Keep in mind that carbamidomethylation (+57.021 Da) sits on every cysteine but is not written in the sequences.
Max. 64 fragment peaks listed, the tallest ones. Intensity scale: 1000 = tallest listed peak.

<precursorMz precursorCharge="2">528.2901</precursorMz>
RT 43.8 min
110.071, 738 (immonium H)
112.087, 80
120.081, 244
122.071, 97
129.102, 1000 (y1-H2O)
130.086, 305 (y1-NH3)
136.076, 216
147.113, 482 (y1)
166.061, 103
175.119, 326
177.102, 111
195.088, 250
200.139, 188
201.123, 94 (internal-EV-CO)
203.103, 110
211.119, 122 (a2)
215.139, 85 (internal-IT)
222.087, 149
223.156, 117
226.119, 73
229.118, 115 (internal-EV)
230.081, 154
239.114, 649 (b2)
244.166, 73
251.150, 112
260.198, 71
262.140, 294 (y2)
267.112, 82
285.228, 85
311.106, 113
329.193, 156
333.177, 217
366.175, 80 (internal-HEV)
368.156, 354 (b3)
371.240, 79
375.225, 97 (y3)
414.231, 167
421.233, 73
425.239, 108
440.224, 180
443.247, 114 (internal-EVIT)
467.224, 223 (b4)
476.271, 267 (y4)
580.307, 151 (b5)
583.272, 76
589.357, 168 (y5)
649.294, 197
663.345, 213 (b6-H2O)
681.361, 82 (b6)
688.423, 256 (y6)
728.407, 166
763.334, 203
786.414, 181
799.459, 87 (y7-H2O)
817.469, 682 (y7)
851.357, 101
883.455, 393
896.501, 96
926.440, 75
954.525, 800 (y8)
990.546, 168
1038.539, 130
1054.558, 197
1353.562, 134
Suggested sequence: THEVITLDK
Confidence in the match: almost certain, 99%
Modified residues: none | Molecular formula: C46H78N12O16 | Calculated mass: 1054.5659 Da | Precursor mass error: -0.2 ppm | Explained intensity: 56% | Measured neutral mass: 1054.566 Da | Order not shown by the fragments: none

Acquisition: The peptides result from digestion with trypsin. Acquired on Orbitrap Exploris 480.